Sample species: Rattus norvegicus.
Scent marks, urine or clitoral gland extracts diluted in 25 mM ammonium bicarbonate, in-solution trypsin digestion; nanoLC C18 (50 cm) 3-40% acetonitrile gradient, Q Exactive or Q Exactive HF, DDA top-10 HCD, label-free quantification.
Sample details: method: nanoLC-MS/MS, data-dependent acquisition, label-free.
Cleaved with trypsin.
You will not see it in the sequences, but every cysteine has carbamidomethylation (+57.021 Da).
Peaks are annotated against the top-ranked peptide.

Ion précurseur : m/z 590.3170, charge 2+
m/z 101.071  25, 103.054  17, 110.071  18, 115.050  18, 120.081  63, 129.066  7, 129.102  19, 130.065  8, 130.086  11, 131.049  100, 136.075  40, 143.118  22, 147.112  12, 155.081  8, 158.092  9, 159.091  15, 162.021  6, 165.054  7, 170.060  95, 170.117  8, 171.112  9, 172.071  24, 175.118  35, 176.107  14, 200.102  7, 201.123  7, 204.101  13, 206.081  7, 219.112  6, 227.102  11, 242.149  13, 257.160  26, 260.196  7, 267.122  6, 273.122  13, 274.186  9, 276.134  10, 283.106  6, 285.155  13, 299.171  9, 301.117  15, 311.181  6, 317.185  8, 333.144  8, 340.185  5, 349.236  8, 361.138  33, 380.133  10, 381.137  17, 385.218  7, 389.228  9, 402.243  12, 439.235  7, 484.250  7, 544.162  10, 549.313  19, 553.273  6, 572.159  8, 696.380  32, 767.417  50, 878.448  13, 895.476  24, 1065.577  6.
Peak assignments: 101.07 = imm(Q); 115.05 = b(1); 120.08 = imm(F); 158.09 = y(1)-NH3; 172.07 = b(2); 175.12 = y(1); 257.16 = a(3); 274.19 = y(2); 285.16 = b(3); 299.17 = internal-GLQ; 385.22 = y(3)-NH3; 402.24 = y(3); 484.25 = b(5); 549.31 = y(4); 696.38 = y(5); 767.42 = y(6); 878.45 = y(7)-NH3; 895.48 = y(7); 1065.58 = y(9)
Assignment: (carb)-AGLQAFFQVR (90%)
Precursor error: -0.2 ppm | Intensity explained: 37% | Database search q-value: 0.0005 | Source protein: Ceruloplasmin (Cp, P13635) | Taxon: Rattus norvegicus | Observed mass: 1178.619 Da | Order not fixed by the main ion series: none